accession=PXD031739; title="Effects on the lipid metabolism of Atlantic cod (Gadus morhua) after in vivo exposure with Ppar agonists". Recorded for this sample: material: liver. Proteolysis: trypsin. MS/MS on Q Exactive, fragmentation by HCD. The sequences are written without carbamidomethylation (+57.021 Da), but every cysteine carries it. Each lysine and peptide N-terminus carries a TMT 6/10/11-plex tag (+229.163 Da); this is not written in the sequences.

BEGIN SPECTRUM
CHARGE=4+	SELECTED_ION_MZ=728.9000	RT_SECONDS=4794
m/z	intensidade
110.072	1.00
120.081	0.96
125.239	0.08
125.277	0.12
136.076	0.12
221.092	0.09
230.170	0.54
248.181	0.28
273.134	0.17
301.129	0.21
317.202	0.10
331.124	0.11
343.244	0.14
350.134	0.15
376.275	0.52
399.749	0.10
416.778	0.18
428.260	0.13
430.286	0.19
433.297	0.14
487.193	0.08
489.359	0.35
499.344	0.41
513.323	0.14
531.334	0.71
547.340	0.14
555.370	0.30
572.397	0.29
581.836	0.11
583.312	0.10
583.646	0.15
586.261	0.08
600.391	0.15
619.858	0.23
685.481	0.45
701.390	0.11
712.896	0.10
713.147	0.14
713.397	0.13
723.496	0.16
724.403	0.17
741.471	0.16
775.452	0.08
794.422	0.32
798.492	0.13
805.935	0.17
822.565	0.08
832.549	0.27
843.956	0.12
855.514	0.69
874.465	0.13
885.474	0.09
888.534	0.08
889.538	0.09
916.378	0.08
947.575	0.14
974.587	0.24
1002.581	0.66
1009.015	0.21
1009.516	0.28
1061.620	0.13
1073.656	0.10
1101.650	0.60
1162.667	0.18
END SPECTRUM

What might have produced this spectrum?
SITPLGGFVHYGEVTNDFLM[Oxidation]LK
Est. probability: 99%

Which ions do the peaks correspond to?
376.275 y1, 489.359 y2, 317.202 b1, 430.286 b2, 531.334 b3, 741.471 b5, 798.492 b6, 855.514 b7, 1002.581 b8, 1101.650 b9, 619.858 b10^2+, 701.390 b11^2+, 794.422 b13^2+, 843.956 b14^2+, 1009.015 b17^2+, 572.397 y3-CH4SO, 685.481 y4-CH4SO, 832.549 y5-CH4SO, 947.575 y6-CH4SO, 1061.620 y7-CH4SO, 1162.667 y8-CH4SO, 513.323 b3-H2O, 885.474 b15-H2O^2+, 974.587 a8, 1073.656 a9, 712.896 p-CH4SO^4+, 221.092 int YG, 273.134 int HY-CO, 301.129 int HY, 331.124 int TND, 350.134 int YGE, 487.193 int HYGE, 110.072 imm. H, 120.081 imm. F, 136.076 imm. Y, 230.170 intact tag, 713.147 p-CH4SO^4+ iso1, 713.397 p-CH4SO^4+ iso2, 1009.516 b17^2+ iso1

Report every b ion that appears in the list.
b1, b2, b3, b5, b6, b7, b8, b9, b10, b11, b13, b14 and b17.

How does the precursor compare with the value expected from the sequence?
The calculated m/z equals 728.8963; accordingly, the error equals +5.1 ppm.

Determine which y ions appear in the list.
y1 and y2.